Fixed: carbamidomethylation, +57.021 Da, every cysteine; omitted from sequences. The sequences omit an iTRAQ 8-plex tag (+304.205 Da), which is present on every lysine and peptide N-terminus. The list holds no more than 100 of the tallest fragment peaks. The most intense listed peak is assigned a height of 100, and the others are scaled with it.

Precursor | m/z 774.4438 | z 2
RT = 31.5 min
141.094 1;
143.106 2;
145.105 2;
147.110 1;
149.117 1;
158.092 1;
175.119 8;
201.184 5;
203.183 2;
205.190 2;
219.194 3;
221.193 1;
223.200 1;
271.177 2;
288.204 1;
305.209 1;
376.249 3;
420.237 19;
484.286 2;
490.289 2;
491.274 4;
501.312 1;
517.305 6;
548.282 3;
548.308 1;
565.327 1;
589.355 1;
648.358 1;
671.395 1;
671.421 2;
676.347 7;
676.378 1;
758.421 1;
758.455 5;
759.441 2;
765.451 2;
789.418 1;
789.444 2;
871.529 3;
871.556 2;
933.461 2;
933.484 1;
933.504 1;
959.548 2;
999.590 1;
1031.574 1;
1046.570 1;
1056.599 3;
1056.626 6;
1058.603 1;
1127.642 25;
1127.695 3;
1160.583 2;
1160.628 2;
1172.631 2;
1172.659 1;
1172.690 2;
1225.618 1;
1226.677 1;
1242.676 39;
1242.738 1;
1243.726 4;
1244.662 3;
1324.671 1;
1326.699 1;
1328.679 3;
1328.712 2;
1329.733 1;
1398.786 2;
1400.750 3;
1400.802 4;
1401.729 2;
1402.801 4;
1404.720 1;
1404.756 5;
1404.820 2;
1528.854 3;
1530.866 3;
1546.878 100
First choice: DAGQISGLNVLR as its M+1 isotope 90%; alternatively ANVTILDTQIR 5%
Different peptides fit this precursor.
Bonds covered: 11 of 11; Stretches of unproven order: none
Assignments (best match): 175.119: y1 +R, 288.204: y2 +L, 501.312: y4 +NV, 671.421: y6 +GL, 758.455: y7 +S, 871.529: y8 +I, 999.590: y9 +Q, 1056.626: y10 +G, 1127.642: y11 +A, 420.237: b1 +D, 491.274: b2 +A, 548.308: b3 +G, 676.347: b4 +Q, 789.444: b5 +I, 933.504: b7 +SG, 1046.570: b8 +L, 1160.628: b9 +N, 158.092: y1-17, 271.177: y2-17, 484.286: y4-17, 1242.676: b10-17, 1546.878: p

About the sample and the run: Taxonomy: Felis catus. Experimental condition: time: 7 days post-infection. Protease used: trypsin. Measurements were performed with TripleTOF 5600 as the instrument.